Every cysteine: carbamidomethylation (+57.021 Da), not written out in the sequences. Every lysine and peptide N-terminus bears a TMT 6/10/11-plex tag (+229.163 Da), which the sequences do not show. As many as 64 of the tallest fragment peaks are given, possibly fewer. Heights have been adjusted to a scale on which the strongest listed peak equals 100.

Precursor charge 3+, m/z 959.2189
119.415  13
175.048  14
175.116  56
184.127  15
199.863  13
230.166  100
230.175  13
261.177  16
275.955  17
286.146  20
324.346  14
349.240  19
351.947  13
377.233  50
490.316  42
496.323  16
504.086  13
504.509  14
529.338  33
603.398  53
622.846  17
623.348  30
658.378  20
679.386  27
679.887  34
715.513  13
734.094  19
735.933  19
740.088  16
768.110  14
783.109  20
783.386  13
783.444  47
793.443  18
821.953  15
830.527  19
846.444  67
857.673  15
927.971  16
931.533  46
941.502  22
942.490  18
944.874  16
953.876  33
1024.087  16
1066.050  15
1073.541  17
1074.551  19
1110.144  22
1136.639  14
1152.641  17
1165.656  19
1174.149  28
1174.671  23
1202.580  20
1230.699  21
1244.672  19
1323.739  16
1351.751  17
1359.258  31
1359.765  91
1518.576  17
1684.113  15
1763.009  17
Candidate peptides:
* FLLINKKEEDQATEILQR (confidence 99%)
Mods: only the fixed ones
Elemental formula: C121[13C]12H222N29[15N]3O37
Precursor error: -15.2 ppm
Cleavages seen: 10 of 17
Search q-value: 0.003
Neutral mass: 2874.635 Da
Order taken from the database: I4-N5, K6-E8, D10-T13, L16-Q17
Ion assignments: 175.116: y1; 529.338: y4; 658.378: y5; 1073.541: y9; 1202.580: y10; 377.233: b1; 490.316: b2; 603.398: b3; 830.527: b5; 1174.149: b14^2; 1230.699: b15^2; 286.146: y2-NH3; 1165.656: b14-NH3^2; 349.240: a1; 230.166: tag ion; 1074.551: y9+i

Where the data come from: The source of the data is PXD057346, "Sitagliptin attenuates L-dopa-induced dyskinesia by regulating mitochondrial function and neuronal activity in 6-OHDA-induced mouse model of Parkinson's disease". Sample from Mus musculus. Experimental condition: run type: fraction series; material: striatum; mixed conditions: vehicle + L-dopa and sitagliptin + L-dopa; fraction: fraction 01. The digesting enzyme was trypsin. Instrument and fragmentation method: Orbitrap Exploris 240, HCD.